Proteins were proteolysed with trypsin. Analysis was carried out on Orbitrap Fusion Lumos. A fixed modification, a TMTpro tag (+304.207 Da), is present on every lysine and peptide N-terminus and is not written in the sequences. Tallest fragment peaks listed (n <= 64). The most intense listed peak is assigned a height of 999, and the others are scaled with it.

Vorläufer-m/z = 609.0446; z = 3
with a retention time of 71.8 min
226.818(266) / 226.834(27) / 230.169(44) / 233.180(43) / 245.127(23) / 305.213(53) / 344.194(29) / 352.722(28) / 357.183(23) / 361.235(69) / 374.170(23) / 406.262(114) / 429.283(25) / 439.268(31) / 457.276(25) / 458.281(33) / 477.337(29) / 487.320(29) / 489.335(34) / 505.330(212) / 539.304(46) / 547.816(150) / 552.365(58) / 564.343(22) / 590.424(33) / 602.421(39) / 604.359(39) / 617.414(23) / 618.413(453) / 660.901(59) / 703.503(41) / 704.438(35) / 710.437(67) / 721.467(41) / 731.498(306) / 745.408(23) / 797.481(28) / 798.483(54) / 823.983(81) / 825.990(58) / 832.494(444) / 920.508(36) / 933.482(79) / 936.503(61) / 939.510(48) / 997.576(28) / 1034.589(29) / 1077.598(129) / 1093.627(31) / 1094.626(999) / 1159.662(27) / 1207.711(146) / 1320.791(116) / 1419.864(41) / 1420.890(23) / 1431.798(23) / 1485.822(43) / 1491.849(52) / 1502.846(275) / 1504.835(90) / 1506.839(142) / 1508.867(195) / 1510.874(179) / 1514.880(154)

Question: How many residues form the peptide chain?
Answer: Length: 10 residues.

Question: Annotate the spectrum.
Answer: 721.467 y3 +NKR | 361.235 y3++ | 997.576 y5 +FE | 1094.626 y6 +P | 547.816 y6++ | 1207.711 y7 +I | 604.359 y7++ | 1320.791 y8 +L | 660.901 y8++ | 1419.864 y9 +V | 710.437 y9++ | 406.262 b1 +T | 505.330 b2 +V | 618.413 b3 +L | 731.498 b4 +I | 704.438 y3-NH3 | 352.722 y3-NH3++ | 832.494 y4-H2O | 1077.598 y6-NH3 | 539.304 y6-NH3++ | 487.320 b2-H2O | 477.337 a2 | 590.424 a3 | 703.503 a4 | 245.127 int PF | 374.170 int PFE | 305.213 intact tag

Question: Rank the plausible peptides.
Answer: TVLIPFENKR
Estimated confidence: confident

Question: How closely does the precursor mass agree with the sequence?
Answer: Error +0.1 ppm vs. calculated m/z 609.0446.

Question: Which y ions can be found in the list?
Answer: y3, y5, y6, y7, y8 and y9.